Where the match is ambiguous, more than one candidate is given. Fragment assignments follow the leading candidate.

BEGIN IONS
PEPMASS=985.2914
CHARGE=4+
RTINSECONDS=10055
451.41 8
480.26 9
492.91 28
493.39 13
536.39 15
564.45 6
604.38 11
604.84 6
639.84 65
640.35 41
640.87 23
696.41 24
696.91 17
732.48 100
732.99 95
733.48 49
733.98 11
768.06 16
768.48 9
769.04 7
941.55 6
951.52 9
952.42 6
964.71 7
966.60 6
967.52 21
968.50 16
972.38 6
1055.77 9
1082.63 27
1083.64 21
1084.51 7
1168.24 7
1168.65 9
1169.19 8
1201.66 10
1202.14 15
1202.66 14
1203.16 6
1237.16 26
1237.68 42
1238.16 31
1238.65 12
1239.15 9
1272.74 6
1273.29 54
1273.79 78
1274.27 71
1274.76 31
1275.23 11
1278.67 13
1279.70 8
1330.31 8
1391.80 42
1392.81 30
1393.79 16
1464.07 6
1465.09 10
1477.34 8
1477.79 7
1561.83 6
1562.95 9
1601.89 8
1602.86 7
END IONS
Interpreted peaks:
- y1, 451.41
- y6^2, 492.91
- y2, 564.45
- b8^2, 604.84
- b9^2, 640.35
- b10^2, 696.91
- y11^2, 732.48
- y12^2, 768.06
- b6, 951.52
- b6+i, 952.42
- b15^2, 964.71
- y6-H2O, 966.60
- y7, 1055.77
- y19^2, 1168.65
- b19^2, 1202.14
- b20^2, 1237.68
- y21^2, 1273.29
- y11, 1464.07
- b25^2, 1477.34
Likeliest peptide: (itraq8)-TEADTEQQ(deam)ALPLPDLAEQFAPPDVAPPLLIK(itraq8) picked at isotope +1
Chance of being right: 45%
Close rivals: (itraq8)-TEADTEQQALPLPDLAEQ(deam)FAPPDVAPPLLIK(itraq8) picked at isotope +1 (40%)
Protein: Phosphatidylinositol 3-kinase regulatory subunit alpha (Pik3r1, P26450)
Species: Mus musculus
Observed mass: 3937.136 Da (M+1 peak)

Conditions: The sample is from Mus musculus. Sample details: strain: Ht22; material: cells; extract: PI3K p85 immunoprecipitate; mixed channels: astrocyte conditioned media x3, cell-free media x3, blocking-peptide negative control. Digest: trypsin. MS/MS on Orbitrap Fusion, fragmentation by CID. Fragment m/z values are accurate only to about 0.5.